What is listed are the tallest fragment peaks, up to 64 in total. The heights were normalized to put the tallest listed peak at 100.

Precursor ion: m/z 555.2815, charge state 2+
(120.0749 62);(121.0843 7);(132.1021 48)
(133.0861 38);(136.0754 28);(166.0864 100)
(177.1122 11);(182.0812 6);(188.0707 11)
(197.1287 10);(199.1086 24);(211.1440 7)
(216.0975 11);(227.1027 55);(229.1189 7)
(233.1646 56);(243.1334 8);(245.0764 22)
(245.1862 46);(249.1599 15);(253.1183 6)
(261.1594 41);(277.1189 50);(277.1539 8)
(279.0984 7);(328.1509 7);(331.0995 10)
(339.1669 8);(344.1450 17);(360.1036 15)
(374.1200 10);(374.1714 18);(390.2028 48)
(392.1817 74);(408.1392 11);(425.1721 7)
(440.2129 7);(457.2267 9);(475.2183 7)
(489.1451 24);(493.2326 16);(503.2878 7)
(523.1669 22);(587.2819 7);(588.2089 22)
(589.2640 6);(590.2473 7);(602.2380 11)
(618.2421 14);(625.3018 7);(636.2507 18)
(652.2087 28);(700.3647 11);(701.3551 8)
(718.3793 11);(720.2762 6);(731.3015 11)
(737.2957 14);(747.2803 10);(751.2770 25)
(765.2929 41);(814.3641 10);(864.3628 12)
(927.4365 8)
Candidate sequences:
1. LFELNTPEF - 99%
PTMs: none | Calculated monoisotopic mass: 1108.5441 Da | Precursor error: +3.9 ppm | Backbone bonds with an ion: 6 of 8 | Order not fixed by the main ion series: L1-F2, P7-E8
Peak identities: y1 = 166.0864; y3 = 392.1817; y4 = 493.2326; b2 = 261.1594; b3 = 390.2028; b4 = 503.2878; b6 = 718.3793; y2-H2O = 277.1189; y3-H2O = 374.1714; y4-H2O = 475.2183; y5-H2O = 589.2640; y5-NH3 = 590.2473; b6-H2O = 700.3647; b6-NH3 = 701.3551; b8-NH3 = 927.4365; a2 = 233.1646; internal TPE = 328.1509

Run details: The sample was sourced from Homo sapiens. Experimental condition: strain: C1R.B*35:01; material: B-lymphoblastoid cells; genotype: transfected with HLA-B*35:01; treatment: uninfected; extract: HLA class I peptides immunopurified with W6/32 antibody; fraction: pool 4. Peptides analyzed as is, no protease digest. Instrument used: Q Exactive.